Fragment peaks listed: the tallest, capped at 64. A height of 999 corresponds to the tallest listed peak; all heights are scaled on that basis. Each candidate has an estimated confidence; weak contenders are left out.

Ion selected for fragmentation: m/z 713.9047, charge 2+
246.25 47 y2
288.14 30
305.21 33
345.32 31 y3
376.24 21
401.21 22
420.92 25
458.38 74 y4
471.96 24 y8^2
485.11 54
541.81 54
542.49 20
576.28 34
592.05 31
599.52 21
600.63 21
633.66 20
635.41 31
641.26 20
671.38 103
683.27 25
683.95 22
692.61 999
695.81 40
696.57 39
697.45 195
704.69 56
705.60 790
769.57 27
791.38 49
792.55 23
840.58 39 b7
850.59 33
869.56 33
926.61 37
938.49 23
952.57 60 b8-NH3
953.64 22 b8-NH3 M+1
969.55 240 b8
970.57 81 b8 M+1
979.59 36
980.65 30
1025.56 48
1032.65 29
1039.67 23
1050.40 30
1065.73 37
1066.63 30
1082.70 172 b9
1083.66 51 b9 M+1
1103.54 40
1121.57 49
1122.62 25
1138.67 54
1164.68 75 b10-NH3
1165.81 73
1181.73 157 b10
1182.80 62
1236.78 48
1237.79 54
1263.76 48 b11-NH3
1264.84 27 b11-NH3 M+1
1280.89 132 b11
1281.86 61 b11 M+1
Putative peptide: (+43.01)-ALQERQAELVVK, 85%; or something unlisted, 15%
Formula: C61H107N19O20
Calculated monoisotopic mass: 1425.7940 Da
Error: +0.6 ppm
Matched intensity: 27%
Backbone bonds with an ion: 6 of 11
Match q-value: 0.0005
From protein: Trigger factor (tig, P80698)
Protein positions: 144-155
Species: Bacillus subtilis
Precursor neutral mass: 1425.795 Da
Residues whose order the peaks leave open: A1-E4, R5-A7

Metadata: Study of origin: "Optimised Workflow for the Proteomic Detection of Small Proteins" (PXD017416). Sample source (organism): Bacillus subtilis subsp. subtilis str. 168. Recorded for this sample: strain: 168 trp+; material: cells; extract: Lys-C digest; method: LTQ Orbitrap Elite, CID. The fragments were produced by CID. Low-resolution MS/MS; allow 0.5 m/z on fragment masses.